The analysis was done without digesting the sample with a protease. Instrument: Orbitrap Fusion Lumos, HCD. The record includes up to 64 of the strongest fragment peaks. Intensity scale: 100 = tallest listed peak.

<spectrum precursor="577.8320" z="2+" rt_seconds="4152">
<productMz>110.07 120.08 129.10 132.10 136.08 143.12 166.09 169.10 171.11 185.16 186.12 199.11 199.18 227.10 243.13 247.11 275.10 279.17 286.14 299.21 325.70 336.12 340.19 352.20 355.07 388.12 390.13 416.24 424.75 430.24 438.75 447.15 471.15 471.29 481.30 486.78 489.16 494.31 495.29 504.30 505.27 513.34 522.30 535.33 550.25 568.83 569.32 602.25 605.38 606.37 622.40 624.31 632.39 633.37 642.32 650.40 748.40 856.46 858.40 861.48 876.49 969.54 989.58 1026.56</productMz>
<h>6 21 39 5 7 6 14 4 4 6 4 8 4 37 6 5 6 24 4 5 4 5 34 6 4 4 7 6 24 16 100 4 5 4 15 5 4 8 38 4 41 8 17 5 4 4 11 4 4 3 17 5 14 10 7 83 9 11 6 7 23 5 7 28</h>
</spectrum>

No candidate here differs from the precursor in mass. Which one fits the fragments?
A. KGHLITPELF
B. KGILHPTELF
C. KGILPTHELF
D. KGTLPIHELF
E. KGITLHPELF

The answer is E, KGITLHPELF. The counts of b and y ions that match are 12 for A, 11 for B, 11 for C, 9 for D and 16 for E.

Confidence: 99%
Assignments: 110.07 imm(H) | 120.08 imm(F) | 143.12 int. GI-CO | 166.09 y1 | 169.10 b2-NH3 | 171.11 int. GI | 186.12 b2 | 199.11 int. PE-CO | 227.10 int. PE | 243.13 int. EL | 279.17 y2 | 299.21 b3 | 325.70 b6^2 | 340.19 int. PEL | 352.20 int. TLH | 430.24 b8-NH3^2 | 438.75 b8^2 | 486.78 b9-NH3^2 | 495.29 b9^2 | 505.27 y4 | 513.34 b5 | 568.83 p-H2O^2 | 569.32 p-NH3^2 | 622.40 a6 | 624.31 y5-H2O | 632.39 b6-H2O | 633.37 b6-NH3 | 642.32 y5 | 650.40 b6 | 856.46 y7 | 876.49 b8 | 969.54 y8 | 989.58 b9 | 1026.56 y9